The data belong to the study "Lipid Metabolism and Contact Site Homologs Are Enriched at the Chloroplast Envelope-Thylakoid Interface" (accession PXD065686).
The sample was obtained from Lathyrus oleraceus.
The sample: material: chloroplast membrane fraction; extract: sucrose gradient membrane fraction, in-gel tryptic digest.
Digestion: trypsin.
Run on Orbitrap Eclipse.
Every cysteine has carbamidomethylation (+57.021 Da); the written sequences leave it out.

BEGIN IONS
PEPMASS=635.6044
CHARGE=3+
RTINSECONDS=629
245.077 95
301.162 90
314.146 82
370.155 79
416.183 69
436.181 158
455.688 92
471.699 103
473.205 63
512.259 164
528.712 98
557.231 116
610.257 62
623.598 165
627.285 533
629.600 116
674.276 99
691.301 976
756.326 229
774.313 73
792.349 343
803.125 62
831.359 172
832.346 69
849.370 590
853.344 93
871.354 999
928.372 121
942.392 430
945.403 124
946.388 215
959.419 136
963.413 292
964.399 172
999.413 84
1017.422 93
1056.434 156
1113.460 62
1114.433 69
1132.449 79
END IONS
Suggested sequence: GRSPNDEDANGTGSRENE (0.99)
Mods: none | Theoretical neutral mass: 1903.7892 Da | Error: +1.1 ppm | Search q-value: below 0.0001 | Protein's organism: Pisum sativum | Measured neutral mass: 1903.791 Da | Residues the ladder does not order: G1-S3, P4-N5, G13-E18
Interpreted peaks: 691.301 -> y6, 792.349 -> y7, 849.370 -> y8, 963.413 -> y9, 301.162 -> b3, 512.259 -> b5, 627.285 -> b6, 314.146 -> b6 2+, 756.326 -> b7, 871.354 -> b8, 436.181 -> b8 2+, 942.392 -> b9, 471.699 -> b9 2+, 1056.434 -> b10, 1113.460 -> b11, 557.231 -> b11 2+, 245.077 -> y2-NH3, 674.276 -> y6-NH3, 831.359 -> y8-H2O, 832.346 -> y8-NH3, 416.183 -> y8-H2O 2+, 945.403 -> y9-H2O, 946.388 -> y9-NH3, 473.205 -> y9-H2O 2+, 1017.422 -> y10-NH3, 1132.449 -> y11-NH3, 610.257 -> b6-NH3, 370.155 -> b7-NH3 2+, 853.344 -> b8-H2O, 629.600 -> precursor-H2O 3+